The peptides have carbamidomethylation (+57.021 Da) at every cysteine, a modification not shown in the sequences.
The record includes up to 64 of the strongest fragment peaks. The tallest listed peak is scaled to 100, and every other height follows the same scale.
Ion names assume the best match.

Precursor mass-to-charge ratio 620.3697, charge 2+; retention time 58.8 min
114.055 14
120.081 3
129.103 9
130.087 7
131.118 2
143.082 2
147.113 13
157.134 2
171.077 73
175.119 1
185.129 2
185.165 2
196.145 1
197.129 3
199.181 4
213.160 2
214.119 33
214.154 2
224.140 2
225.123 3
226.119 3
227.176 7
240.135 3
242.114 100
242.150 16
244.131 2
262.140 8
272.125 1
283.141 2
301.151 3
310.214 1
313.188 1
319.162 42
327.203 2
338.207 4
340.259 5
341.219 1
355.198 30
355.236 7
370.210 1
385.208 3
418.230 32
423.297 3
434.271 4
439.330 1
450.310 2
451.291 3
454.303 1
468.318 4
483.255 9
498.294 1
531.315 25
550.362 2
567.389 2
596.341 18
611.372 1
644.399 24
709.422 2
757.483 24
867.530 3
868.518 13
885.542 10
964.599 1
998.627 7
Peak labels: 114.06: b1, 129.10: y1-H2O, 130.09: y1-NH3, 143.08: a2, 147.11: y1, 157.13: int. AL-CO, 171.08: b2, 185.13: int. AL, 185.17: int. LV-CO, 199.18: int. LL-CO, 213.16: int. LV, 214.12: a3, 214.15: int. LQ-CO, 227.18: int. LL, 242.11: b3, 242.15: int. LQ, 244.13: y2-H2O, 262.14: y2, 272.13: int. VGD, 301.15: y3-H2O, 313.19: int. ALQ, 319.16: y3, 327.20: a4, 340.26: int. LLL, 355.20: b4, 355.24: int. LQL, 370.21: int. GALQ, 385.21: int. LVGD, 418.23: y4, 434.27: y8-H2O++, 439.33: int. LLLV, 468.32: int. LQLL, 483.26: b5, 531.32: y5, 596.34: b6, 644.40: y6, 709.42: b7, 757.48: y7, 867.53: y8-H2O, 868.52: y8-NH3, 885.54: y8, 998.63: y9
Match: [+42.0106]-AGALQLLLVGDK 99%
Modifications: acetylation on the N-terminus
Source protein: Phospholipid transfer protein (PLTP, P55058)
Protein positions: 283-294
Protein's organism: Homo sapiens
Precursor neutral mass: 1238.725 Da

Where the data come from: The sample was sourced from Homo sapiens. The digestion used trypsin. Fragmentation was done with HCD.